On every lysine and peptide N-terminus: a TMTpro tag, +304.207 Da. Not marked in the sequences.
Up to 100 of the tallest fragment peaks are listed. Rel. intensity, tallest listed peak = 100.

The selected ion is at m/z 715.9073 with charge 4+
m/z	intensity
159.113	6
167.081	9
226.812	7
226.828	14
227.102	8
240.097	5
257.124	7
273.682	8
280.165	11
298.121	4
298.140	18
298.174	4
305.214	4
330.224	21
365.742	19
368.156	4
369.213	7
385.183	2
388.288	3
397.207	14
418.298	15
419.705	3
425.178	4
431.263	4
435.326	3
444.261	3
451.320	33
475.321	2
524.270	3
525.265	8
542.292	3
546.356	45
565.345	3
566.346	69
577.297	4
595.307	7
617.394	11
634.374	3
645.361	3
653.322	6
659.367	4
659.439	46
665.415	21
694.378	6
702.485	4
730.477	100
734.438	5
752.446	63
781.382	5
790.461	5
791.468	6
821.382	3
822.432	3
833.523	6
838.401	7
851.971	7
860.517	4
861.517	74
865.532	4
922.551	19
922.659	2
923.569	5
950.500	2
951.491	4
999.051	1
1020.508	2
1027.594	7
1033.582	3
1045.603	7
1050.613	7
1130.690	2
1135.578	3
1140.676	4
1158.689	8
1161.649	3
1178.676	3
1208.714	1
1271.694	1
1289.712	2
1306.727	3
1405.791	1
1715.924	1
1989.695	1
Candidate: LQLAMPSLPEAVQQQGISVDK
Match confidence: firm, 99%
Other possibilities: none
Modifications: only the fixed ones
Theoretical neutral mass: 2859.6025 Da
Precursor error: -0.8 ppm
Share of listed intensity explained: 75%
Bond coverage: 17 of 20
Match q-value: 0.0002
Measured neutral mass: 2859.600 Da
Residues the ladder does not order: P6-S7, P9-A11
Annotation: {"PE internal": 227.102, "QQ internal": 257.124, "PSL-18 internal": 280.165, "PEA internal": 298.140, "PSL internal": 298.174, "tag ion": 305.214, "QQQ internal": 385.183, "PEAV internal": 397.207, "b1": 418.298, "y1": 451.320, "PSLPE internal": 524.270, "PEAVQ internal": 525.265, "b2": 546.356, "y2": 566.346, "PSLPEA internal": 595.307, "PEAVQQ internal": 653.322, "b3": 659.439, "y3": 665.415, "a4": 702.485, "b4": 730.477, "y4-18": 734.438, "y4": 752.446, "a5": 833.523, "y13(2+)": 851.971, "b5": 861.517, "y5": 865.532, "y6": 922.551, "b7-18": 1027.594, "y7-17": 1033.582, "b7": 1045.603, "y7": 1050.613, "a8": 1130.690, "b8-18": 1140.676, "b8": 1158.689, "y8-17": 1161.649, "y8": 1178.676, "y9-17": 1289.712, "y9": 1306.727, "y10": 1405.791}

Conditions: Peptides were produced with trypsin as the protease. Source instrument: Orbitrap Fusion Lumos.